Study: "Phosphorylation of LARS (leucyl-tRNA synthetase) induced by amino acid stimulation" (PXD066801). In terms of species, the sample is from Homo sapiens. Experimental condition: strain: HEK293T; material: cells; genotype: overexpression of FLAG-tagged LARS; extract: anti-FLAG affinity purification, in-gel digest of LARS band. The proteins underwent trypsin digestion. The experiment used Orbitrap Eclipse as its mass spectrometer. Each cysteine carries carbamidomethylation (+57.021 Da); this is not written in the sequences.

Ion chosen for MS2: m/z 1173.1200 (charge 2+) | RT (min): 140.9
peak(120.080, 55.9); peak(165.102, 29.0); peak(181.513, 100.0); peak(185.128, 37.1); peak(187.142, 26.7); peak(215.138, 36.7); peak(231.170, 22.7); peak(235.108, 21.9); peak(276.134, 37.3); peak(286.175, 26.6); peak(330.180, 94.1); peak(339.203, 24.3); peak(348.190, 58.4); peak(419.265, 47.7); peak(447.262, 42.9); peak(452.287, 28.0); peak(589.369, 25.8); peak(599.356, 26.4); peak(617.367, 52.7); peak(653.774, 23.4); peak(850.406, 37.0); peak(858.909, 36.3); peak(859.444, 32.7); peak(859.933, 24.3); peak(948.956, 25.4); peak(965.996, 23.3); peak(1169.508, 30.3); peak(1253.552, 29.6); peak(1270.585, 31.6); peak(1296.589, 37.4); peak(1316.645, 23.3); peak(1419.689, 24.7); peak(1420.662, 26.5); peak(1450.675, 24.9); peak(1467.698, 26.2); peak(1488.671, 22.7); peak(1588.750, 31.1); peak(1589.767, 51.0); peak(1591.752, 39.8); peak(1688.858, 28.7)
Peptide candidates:
1) FSLVGIGGQDLNDGNQTLTLALV, 90%
Mods: none
Chemical formula: C103H169N27O35
Precursor error: -0.8 ppm
Explained intensity: 35%
Bond coverage: 6 of 22
Protein match: Plastin-3 (PLS3, P13797)
Precursor neutral mass: 2344.225 Da
Residues the ladder does not order: F1-S2, G5-I6, G7-D13, G14-A21, L22-V23
Peak annotations:
peak(120.080, 55.9) [Imm-F]; peak(165.102, 29.0) [?]; peak(181.513, 100.0) [?]; peak(185.128, 37.1) [?]; peak(187.142, 26.7) [?]; peak(215.138, 36.7) [?]; peak(231.170, 22.7) [y2]; peak(235.108, 21.9) [b2]; peak(276.134, 37.3) [?]; peak(286.175, 26.6) [int. TLA]; peak(330.180, 94.1) [b3-H2O]; peak(339.203, 24.3) [?]; peak(348.190, 58.4) [b3]; peak(419.265, 47.7) [a4]; peak(447.262, 42.9) [b4]; peak(452.287, 28.0) [?]; peak(589.369, 25.8) [a6]; peak(599.356, 26.4) [b6-H2O]; peak(617.367, 52.7) [b6]; peak(653.774, 23.4) [?]; peak(850.406, 37.0) [?]; peak(858.909, 36.3) [?]; peak(859.444, 32.7) [?]; peak(859.933, 24.3) [?]; peak(948.956, 25.4) [?]; peak(965.996, 23.3) [?]; peak(1169.508, 30.3) [?]; peak(1253.552, 29.6) [?]; peak(1270.585, 31.6) [?]; peak(1296.589, 37.4) [?]; peak(1316.645, 23.3) [b13]; peak(1419.689, 24.7) [?]; peak(1420.662, 26.5) [?]; peak(1450.675, 24.9) [?]; peak(1467.698, 26.2) [?]; peak(1488.671, 22.7) [?]; peak(1588.750, 31.1) [?]; peak(1589.767, 51.0) [?]; peak(1591.752, 39.8) [?]; peak(1688.858, 28.7) [?]